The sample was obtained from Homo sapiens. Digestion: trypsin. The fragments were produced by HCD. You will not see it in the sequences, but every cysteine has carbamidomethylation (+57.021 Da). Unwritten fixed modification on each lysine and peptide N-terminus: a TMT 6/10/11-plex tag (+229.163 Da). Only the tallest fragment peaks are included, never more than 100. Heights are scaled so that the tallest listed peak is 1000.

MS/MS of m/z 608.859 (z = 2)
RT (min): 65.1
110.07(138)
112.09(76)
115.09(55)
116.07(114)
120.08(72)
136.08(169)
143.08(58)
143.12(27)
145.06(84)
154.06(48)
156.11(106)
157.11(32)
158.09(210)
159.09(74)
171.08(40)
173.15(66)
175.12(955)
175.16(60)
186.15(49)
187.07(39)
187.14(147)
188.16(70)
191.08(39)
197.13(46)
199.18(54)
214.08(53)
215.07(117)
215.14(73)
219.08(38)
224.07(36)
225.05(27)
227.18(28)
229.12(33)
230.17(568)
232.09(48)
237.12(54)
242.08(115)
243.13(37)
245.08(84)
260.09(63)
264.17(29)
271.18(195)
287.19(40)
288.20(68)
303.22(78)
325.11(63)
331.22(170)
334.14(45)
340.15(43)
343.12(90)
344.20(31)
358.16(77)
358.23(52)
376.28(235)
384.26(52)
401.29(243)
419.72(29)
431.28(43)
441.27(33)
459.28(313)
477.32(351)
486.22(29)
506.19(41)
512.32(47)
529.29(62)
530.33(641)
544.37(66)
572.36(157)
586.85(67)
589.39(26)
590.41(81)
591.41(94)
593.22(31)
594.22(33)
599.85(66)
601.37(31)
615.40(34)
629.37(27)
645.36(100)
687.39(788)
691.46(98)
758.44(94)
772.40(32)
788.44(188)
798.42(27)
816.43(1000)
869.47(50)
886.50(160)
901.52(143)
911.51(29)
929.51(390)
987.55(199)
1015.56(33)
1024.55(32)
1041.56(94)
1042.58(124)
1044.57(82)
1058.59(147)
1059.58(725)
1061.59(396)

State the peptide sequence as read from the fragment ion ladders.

Precursor (2+) at m/z 608.859: neutral mass 1215.703 Da.

Stepping through the y ions from the C-terminus, beginning from water plus a proton (19.018):
y1 175.12: +156.10 = R
y2 288.20: +113.08 = L/I
y3 401.29: +113.09 = L/I
y4 530.33: +129.04 = E
y5 645.36: +115.03 = D
y6 758.44: +113.08 = L/I
y7 886.50: +128.06 = Q
Subtract the last y ion from the whole peptide (MH+): 330.21 = T with the terminal +229.16

b ladder, starting at 1.007 for a proton, read from the N-terminus:
b1 331.22: +330.21 = T with the terminal +229.16
b2 459.28: +128.06 = Q
b3 572.36: +113.08 = L/I
b4 687.39: +115.03 = D
b5 816.43: +129.04 = E
b6 929.51: +113.08 = L/I
From the last b ion up to MH+ less water: 269.19 = a gap that may be L/I + R (this step gives no order)

The assignment is TQIDELLR, and calculation gives its mass as 1215.703 Da. The mass differences alone cannot distinguish L from I.

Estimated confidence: 0.99
Peaks accounted for: 816.43: b5; 175.12: y1; 687.39: b4; 530.33: y4; 230.17: tag ion; 929.51: b6; 459.28: b2; 401.29: y3; 158.09: y1-NH3; 271.18: y2-NH3; 788.44: a5; 331.22: b1; 886.50: y7; 572.36: b3; 901.52: a6; 645.36: y5; 758.44: y6; 245.08: int DE; 303.22: a1; 358.16: int IDE; 112.09: imm(R-NH3); 215.14: int EL-CO; 288.20: y2; 599.85: precursor-H2O 2+; 544.37: a3; 199.18: int LL-CO; 384.26: y3-NH3; 869.47: y7-NH3; 512.32: y4-H2O; 340.15: int IDE-H2O; 431.28: a2; 243.13: int EL; 441.27: b2-H2O; 229.12: int ID; 157.11: y1-H2O; 486.22: int QIDE; 911.51: b6-H2O; 227.18: int LL; 798.42: b5-H2O